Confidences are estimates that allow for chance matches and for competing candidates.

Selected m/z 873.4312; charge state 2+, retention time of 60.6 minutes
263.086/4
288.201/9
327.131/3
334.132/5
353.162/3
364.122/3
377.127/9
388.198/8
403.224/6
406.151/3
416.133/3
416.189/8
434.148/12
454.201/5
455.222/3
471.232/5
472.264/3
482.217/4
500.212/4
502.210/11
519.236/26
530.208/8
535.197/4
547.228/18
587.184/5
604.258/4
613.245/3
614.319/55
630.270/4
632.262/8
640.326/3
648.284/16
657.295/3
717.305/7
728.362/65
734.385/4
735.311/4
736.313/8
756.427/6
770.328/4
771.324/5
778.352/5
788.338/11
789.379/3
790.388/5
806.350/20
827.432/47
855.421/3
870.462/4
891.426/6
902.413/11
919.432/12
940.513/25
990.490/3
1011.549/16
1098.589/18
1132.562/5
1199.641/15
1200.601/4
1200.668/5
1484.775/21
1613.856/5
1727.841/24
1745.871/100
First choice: MMNGLTSAIVNPNDLR [high, 99%]
Share of listed intensity explained: 58%; Cleavages seen: 12 of 15; Specificity: one end was not made by the enzyme; Order not fixed by the main ion series: P12-N13, L15-R16
Fragment assignments: 288.201 is y2 | 403.224 is y3 | 614.319 is y5 | 728.362 is y6 | 827.432 is y7 | 940.513 is y8 | 1011.549 is y9 | 1098.589 is y10 | 1199.641 is y11 | 263.086 is b2 | 377.127 is b3 | 434.148 is b4 | 547.228 is b5 | 648.284 is b6 | 735.311 is b7 | 806.350 is b8 | 919.432 is b9 | 1132.562 is b11 | 416.133 is b4-H2O | 530.208 is b5-NH3 | 630.270 is b6-H2O | 717.305 is b7-H2O | 788.338 is b8-H2O | 902.413 is b9-NH3 | 519.236 is a5 | 778.352 is a8

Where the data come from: The digesting enzyme was trypsin.